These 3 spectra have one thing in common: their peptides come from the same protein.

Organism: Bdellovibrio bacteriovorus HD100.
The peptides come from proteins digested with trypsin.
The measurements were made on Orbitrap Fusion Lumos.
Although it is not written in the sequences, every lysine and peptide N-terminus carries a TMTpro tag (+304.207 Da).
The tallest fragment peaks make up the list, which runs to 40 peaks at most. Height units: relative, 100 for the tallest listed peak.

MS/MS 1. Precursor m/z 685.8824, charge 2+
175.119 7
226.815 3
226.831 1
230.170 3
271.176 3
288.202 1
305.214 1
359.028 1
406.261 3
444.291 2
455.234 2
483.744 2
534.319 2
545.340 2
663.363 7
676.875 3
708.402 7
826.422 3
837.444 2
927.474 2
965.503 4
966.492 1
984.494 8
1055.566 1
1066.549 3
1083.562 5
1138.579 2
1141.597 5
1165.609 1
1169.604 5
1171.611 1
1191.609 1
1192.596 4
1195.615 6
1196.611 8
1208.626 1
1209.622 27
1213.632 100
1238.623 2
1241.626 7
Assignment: TQEYTGVLR
Match probability: 99%
Interpreted peaks:
- 175.119: y1 +R
- 288.202: y2 +L
- 444.291: y4 +GV
- 545.340: y5 +T
- 708.402: y6 +Y
- 837.444: y7 +E
- 965.503: y8 +Q
- 406.261: b1 +T
- 534.319: b2 +Q
- 663.363: b3 +E
- 826.422: b4 +Y
- 927.474: b5 +T
- 984.494: b6 +G
- 1083.562: b7 +V
- 271.176: y2-NH3
- 1055.566: a7
- 676.875: p-H2O++
- 305.214: cleaved tag

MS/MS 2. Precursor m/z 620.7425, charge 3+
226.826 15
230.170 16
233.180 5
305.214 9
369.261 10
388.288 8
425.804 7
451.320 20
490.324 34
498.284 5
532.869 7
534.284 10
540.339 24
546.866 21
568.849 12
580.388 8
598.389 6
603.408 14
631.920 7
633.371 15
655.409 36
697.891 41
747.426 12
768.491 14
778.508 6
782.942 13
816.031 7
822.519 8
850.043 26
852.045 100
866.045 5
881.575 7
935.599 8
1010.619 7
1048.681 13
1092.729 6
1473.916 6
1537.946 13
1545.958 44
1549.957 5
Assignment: KIELIGFK
Match probability: 99%
Interpreted peaks:
- 451.320: y1 +K
- 598.389: y2 +F
- 655.409: y3 +G
- 768.491: y4 +I
- 881.575: y5 +L
- 1010.619: y6 +E
- 369.261: b1++ +K
- 425.804: b2++ +I
- 490.324: b3++ +E
- 1092.729: b4 +L
- 546.866: b4++
- 603.408: b5++ +I
- 631.920: b6++ +G
- 305.214: cleaved tag

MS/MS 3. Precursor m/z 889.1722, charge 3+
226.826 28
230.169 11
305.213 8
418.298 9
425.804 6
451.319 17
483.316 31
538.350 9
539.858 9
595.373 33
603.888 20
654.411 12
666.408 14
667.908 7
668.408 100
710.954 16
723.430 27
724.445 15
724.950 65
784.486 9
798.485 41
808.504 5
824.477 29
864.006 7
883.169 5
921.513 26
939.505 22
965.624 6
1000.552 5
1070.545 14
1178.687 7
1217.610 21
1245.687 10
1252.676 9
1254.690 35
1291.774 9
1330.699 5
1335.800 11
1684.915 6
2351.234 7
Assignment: LKDLQEIFMDTGAGSK
Match probability: 99%
Interpreted peaks:
- 451.319: y1 +K
- 538.350: y2 +S
- 595.373: y3 +G
- 666.408: y4 +A
- 723.430: y5 +G
- 824.477: y6 +T
- 939.505: y7 +D
- 1070.545: y8 +M
- 1217.610: y9 +F
- 1330.699: y10 +I
- 418.298: b1 +L
- 425.804: b2++ +K
- 965.624: b3 +D
- 483.316: b3++
- 539.858: b4++ +L
- 603.888: b5++ +Q
- 1335.800: b6 +E
- 668.408: b6++
- 724.950: b7++ +I
- 798.485: b8++ +F
- 864.006: b9++ +M
- 921.513: b10++ +D
- 1000.552: b12++ +TG
- 883.169: p-H2O+++
- 305.213: cleaved tag

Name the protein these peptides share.
Chromosome partition protein Smc (smc, Q6MNS9).

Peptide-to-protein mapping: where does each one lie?
KIELIGFK (5-12), LKDLQEIFMDTGAGSK (124-139), TQEYTGVLR (835-843).

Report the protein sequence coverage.
Covered residues: 33/1195 (3%).